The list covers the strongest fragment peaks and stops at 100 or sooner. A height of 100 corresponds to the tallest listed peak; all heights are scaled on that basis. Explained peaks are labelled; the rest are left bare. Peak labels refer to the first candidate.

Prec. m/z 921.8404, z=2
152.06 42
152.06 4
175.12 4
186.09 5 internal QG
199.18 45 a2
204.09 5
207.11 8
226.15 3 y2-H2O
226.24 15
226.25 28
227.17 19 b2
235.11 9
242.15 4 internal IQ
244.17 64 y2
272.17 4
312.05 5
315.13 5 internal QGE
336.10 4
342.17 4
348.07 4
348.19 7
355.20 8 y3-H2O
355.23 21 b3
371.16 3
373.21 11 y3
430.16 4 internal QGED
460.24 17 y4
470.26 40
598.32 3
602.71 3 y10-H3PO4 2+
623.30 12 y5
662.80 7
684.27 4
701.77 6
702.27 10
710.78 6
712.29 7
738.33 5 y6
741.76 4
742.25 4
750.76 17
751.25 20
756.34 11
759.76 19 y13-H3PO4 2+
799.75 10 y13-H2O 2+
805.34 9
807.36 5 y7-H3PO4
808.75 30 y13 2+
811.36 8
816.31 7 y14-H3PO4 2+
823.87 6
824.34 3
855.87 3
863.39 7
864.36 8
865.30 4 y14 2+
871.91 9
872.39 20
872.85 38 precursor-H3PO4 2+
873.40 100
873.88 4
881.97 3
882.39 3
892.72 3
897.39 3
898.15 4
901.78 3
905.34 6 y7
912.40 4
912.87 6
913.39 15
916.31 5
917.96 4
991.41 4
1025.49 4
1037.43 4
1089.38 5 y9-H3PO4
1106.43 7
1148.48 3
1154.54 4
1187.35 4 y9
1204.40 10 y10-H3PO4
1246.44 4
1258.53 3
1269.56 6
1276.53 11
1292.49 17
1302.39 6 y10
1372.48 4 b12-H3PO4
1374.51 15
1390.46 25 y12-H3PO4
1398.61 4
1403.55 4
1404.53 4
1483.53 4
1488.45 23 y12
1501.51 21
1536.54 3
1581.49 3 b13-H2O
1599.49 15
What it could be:
  IIQGEDS(+79.97)DS(+79.97)DYSEPK (firm)
Elemental formula: C70H109N17O37P2
Explained intensity: 40%
Backbone bonds with an ion: 11 of 14
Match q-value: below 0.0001
Observed mass: 1841.666 Da

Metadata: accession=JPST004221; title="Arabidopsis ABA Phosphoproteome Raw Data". The sample originates from Arabidopsis thaliana. Phosphopeptides enriched by HAMMOC (hydroxy acid-modified metal oxide chromatography); label-free quantification by data-dependent acquisition on a Q Exactive. The sample: strain: Col-0; genotype: wild type; material: root; treatment: abscisic acid (ABA); dose: 50 µM; time: 0 min; extract: phosphopeptide enrichment (HAMMOC). Enzyme: trypsin. Precursors were fragmented using HCD; instrument: Q Exactive.